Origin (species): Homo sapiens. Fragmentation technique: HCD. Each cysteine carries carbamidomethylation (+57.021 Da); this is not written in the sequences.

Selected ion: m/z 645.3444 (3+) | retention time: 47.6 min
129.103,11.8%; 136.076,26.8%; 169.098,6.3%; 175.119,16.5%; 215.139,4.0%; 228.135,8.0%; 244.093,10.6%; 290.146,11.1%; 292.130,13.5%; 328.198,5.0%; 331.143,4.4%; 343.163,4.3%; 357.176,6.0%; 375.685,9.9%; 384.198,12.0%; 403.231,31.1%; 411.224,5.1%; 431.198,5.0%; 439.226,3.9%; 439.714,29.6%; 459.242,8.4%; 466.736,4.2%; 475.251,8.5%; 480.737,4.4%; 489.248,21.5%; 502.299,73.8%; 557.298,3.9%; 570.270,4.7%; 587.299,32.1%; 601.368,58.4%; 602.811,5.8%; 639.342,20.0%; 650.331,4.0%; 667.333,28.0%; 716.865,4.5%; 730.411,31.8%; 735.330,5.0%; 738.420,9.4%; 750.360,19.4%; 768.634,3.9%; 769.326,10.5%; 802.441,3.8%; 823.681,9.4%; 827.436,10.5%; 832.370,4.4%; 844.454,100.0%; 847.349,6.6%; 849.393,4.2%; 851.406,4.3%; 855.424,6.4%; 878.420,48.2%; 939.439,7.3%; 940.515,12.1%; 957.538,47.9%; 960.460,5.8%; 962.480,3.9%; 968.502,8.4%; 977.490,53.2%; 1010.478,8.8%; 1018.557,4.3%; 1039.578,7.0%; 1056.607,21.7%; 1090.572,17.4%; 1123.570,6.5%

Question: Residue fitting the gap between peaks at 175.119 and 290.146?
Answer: Gap: 115.027 | Match: aspartate (D) | Residue mass: 115.027

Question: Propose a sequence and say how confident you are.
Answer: KQAMQYQVLNEVVIDR
Match confidence: almost certain, 99%

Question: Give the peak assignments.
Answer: y1 at 175.119; y2 at 290.146; y3 at 403.231; y4 at 502.299; y5 at 601.368; y6 at 730.411; y7 at 844.454; y8 at 957.538; y9 at 1056.607; b3 at 328.198; b4 at 459.242; b5 at 587.299; b6 at 750.360; b6(2+) at 375.685; b7 at 878.420; b7(2+) at 439.714; b8 at 977.490; b8(2+) at 489.248; b9 at 1090.572; b10(2+) at 602.811; b11(2+) at 667.333; b12(2+) at 716.865; y8-NH3 at 940.515; y9-NH3 at 1039.578; b5-NH3 at 570.270; b7-NH3(2+) at 431.198; b8-NH3 at 960.460; b8-NH3(2+) at 480.737; precursor-H2O(3+) at 639.342; QV internal at 228.135; NE internal at 244.093; QY internal at 292.130; QAM internal at 331.143; NEV internal at 343.163; LNE internal at 357.176; Y immonium at 136.076

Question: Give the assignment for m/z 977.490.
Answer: m/z 977.490 represents b8, namely the first 8 residues (KQAMQYQV), charge 1+.

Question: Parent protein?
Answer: NAD kinase (NADK, O95544), residues 275 to 290.